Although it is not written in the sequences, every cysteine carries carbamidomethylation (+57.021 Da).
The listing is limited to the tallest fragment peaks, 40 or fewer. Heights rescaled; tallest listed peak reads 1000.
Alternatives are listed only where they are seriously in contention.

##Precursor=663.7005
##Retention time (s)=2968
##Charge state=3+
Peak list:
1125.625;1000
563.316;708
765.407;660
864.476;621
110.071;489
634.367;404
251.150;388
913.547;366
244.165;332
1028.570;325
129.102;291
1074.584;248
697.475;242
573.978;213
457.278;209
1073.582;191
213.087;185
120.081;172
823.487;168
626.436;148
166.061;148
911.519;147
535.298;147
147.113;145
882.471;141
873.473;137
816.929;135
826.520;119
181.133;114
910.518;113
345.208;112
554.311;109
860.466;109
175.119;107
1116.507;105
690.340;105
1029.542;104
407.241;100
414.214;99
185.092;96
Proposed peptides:
1. GVLHQVMVPDSEALRIPK [secure, 99%]
PTMs: none; Precursor error: -4.0 ppm; Cleavages seen: 14 of 17; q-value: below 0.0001; Species: Mus musculus; Precursor neutral mass: 1988.080 Da
Assignments: y1 147.113, y2 244.165, y5 626.436, y6 697.475, y7 826.520, y8 913.547, y8++ 457.278, y9 1028.570, y10 1125.625, y10++ 563.316, y15++ 860.466, y15+++ 573.978, b4 407.241, b5 535.298, b6 634.367, b7 765.407, b8 864.476, b15++ 816.929, b16++ 873.473, y10-H2O++ 554.311, a2 129.102, internal PD-CO 185.092, internal PD 213.087, internal LH 251.150, Imm-H 110.071

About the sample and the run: The study's record names Homo sapiens and Mus musculus. Peptides were generated by digestion with trypsin. Fragmented using HCD.